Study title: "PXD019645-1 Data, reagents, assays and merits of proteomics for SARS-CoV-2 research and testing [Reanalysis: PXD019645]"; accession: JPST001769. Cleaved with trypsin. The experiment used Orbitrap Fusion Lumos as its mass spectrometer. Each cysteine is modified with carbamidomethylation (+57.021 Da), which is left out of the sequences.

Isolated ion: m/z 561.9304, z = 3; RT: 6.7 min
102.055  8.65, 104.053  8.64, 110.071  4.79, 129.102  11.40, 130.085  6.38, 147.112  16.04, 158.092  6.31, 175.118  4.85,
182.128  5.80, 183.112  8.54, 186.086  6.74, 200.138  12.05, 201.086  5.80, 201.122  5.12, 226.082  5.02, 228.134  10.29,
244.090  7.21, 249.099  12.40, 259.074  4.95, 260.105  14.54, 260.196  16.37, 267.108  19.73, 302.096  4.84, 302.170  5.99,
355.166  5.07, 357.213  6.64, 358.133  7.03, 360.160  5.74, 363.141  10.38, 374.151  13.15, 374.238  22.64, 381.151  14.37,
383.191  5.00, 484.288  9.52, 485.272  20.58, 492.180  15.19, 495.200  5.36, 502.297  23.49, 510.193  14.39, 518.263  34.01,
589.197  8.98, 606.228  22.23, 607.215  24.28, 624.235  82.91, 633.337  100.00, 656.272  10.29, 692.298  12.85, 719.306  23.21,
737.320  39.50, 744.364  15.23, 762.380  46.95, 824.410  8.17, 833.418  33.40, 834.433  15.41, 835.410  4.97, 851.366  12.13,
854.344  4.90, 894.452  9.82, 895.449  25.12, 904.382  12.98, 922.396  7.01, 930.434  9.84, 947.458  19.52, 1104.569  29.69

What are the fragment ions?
{"a(1)": 102.06, "immonium M": 104.05, "immonium H": 110.07, "y(1)-H2O": 129.10, "y(1)-NH3": 130.09, "y(1)": 147.11, "NA-CO internal": 158.09, "NA internal": 186.09, "NL-CO internal": 200.14, "AE internal": 201.09, "NE-H2O internal": 226.08, "NL internal": 228.13, "NE internal": 244.09, "b(2)-H2O": 249.10, "MQ internal": 260.11, "y(2)": 260.20, "b(2)": 267.11, "y(3)-NH3": 357.21, "NEN internal": 358.13, "b(6)-H2O^2": 360.16, "b(3)-H2O": 363.14, "MQN internal": 374.15, "y(3)": 374.24, "b(3)": 381.15, "y(4)-H2O": 484.29, "y(4)-NH3": 485.27, "b(4)-H2O": 492.18, "y(4)": 502.30, "b(4)": 510.19, "b(5)-H2O": 606.23, "b(5)-NH3": 607.22, "b(5)": 624.24, "y(5)": 633.34, "b(6)-H2O": 719.31, "b(6)": 737.32, "y(6)-H2O": 744.36, "y(6)": 762.38, "y(7)": 833.42, "b(7)": 851.37, "b(8)-H2O": 904.38, "b(8)": 922.40, "y(8)-NH3": 930.43, "y(8)": 947.46}

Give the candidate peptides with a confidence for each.
EHNENLNAEMQNLK [99%]

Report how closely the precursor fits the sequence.
The theoretical value, m/z 561.9300, yields a relative error of +0.7 ppm.

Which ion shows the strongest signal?
The peak at m/z 633.337 is the ion y(5), which here means the last 5 residues (MQNLK), charge 1+.

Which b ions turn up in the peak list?
b2, b3, b4, b5, b6, b7 and b8.

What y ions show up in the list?
y1, y2, y3, y4, y5, y6, y7 and y8.